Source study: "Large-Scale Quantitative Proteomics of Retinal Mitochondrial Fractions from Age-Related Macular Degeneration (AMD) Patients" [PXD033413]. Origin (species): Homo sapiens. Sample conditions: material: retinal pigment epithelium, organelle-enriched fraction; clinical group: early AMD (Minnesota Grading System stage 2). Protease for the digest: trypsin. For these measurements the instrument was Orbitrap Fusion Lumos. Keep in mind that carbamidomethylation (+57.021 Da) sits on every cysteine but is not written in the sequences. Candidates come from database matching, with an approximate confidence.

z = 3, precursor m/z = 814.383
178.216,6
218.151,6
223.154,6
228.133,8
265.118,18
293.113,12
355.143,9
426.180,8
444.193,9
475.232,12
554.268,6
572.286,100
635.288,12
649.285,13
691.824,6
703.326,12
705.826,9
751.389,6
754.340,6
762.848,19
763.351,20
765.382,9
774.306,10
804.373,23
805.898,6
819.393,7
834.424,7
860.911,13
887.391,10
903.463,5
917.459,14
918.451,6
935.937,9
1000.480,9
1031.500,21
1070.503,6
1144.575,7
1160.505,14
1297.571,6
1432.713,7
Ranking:
* YEDTQHILCHLNITMPPCAK: secure, 99%
Modifications: only the fixed ones
Monoisotopic mass: 2440.1338 Da
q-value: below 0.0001
Source protein: Ankyrin-1 (ANK1, P16157)
Observed mass: 2440.127 Da
Stretches of unproven order: Y1-E2, D3-H6, P17-C18, A19-K20
Peak identities: 218.151 -> y2 | 228.133 -> internal LN | 265.118 -> a2 | 293.113 -> b2 | 355.143 -> internal PPC | 426.180 -> internal PPCA | 475.232 -> y4 | 572.286 -> y5 | 649.285 -> b10^2 | 703.326 -> y6 | 705.826 -> b11^2 | 754.340 -> b12-NH3^2 | 762.848 -> b12^2 | 763.351 -> b12^2 13C | 774.306 -> b6 | 804.373 -> y7 | 819.393 -> b13^2 | 834.424 -> y14^2 | 860.911 -> b14-H2O^2 | 887.391 -> b7 | 917.459 -> y8 | 1000.480 -> b8 | 1031.500 -> y9 | 1144.575 -> y10 | 1160.505 -> b9 | 1297.571 -> b10